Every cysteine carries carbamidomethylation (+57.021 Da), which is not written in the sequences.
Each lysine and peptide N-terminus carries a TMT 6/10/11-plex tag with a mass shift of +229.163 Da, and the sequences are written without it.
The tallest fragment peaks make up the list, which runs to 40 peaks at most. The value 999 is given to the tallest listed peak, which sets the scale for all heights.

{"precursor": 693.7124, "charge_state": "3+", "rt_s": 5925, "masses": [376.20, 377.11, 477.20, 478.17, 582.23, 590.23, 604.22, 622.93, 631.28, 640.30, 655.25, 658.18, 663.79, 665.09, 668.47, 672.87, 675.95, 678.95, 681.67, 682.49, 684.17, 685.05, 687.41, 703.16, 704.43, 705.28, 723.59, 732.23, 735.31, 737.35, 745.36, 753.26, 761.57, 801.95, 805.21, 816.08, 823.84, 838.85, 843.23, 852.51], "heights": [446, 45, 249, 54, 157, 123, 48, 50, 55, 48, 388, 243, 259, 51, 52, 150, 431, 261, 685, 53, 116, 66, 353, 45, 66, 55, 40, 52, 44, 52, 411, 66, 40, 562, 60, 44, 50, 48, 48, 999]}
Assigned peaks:
376.20 y(1)+
477.20 y(2)+
590.23 y(3)+
753.26 y(4)+
582.23 b(8)++
663.79 b(9)++
745.36 b(10)++
801.95 b(11)++
852.51 b(12)++
735.31 y(4)-H2O+
478.17 y(2)+ M+1
Shortlist: {"SVPDCVLYYYLTK": "90%"}
Mass error: -0.5 ppm
Explained intensity: 48%
Bond coverage: 5 of 12
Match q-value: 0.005
Observed mass: 2078.115 Da

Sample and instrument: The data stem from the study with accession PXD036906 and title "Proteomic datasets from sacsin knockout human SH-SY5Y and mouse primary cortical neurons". The sample under study is from Mus musculus. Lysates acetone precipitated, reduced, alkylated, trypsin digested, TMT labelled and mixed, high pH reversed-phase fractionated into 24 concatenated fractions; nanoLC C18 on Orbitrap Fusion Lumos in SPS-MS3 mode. The proteins had been digested by trypsin. Tandem mass spectra were obtained by CID. Fragments were measured at unit resolution, so match them within 0.5 m/z.